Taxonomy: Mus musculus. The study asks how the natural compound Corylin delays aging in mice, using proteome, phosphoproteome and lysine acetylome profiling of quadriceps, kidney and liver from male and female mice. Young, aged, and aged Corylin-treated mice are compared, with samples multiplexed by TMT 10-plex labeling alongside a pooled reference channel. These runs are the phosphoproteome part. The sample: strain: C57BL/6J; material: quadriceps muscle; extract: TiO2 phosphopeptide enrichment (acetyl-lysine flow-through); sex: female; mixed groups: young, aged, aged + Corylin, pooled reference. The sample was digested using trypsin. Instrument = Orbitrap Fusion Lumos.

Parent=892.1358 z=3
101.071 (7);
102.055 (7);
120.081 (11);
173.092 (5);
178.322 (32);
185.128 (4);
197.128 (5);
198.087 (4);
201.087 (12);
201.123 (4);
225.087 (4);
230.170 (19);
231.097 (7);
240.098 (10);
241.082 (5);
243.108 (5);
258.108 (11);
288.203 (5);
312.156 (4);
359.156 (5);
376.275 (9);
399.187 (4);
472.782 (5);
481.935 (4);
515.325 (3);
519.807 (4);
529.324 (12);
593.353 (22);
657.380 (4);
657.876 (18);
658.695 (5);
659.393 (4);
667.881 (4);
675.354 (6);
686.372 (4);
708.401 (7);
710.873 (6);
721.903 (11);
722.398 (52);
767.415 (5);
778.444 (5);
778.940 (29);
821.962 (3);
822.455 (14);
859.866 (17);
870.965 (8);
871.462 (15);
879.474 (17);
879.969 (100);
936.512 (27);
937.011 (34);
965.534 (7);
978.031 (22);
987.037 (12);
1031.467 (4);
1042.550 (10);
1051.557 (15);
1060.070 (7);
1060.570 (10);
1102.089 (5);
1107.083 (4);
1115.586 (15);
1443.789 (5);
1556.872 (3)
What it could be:
- [+229.1629]-ENK[+229.1629]NLQQEISDLTEQIAEGG - 0.90
Mods: a TMT 6/10/11-plex tag on the N-terminus and a TMT 6/10/11-plex tag on K3
Matched intensity: 22%
Bonds covered: 8 of 19
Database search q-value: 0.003
Observed mass: 2673.386 Da
Termini: one end was not made by the enzyme
Order taken from the database: E1-N4, L12-G20
Ions assigned: b4++ (472.782); b5++ (529.324); b6++ (593.353); b7++ (657.380); b8++ (721.903); b9++ (778.444); b10++ (821.962); b11++ (879.474); b11-NH3++ (870.965); b13-NH3++ (978.031); b14-NH3++ (1042.550); Q immonium (101.071); E immonium (102.055); intact tag (230.170); b11-NH3++ 13C (871.462)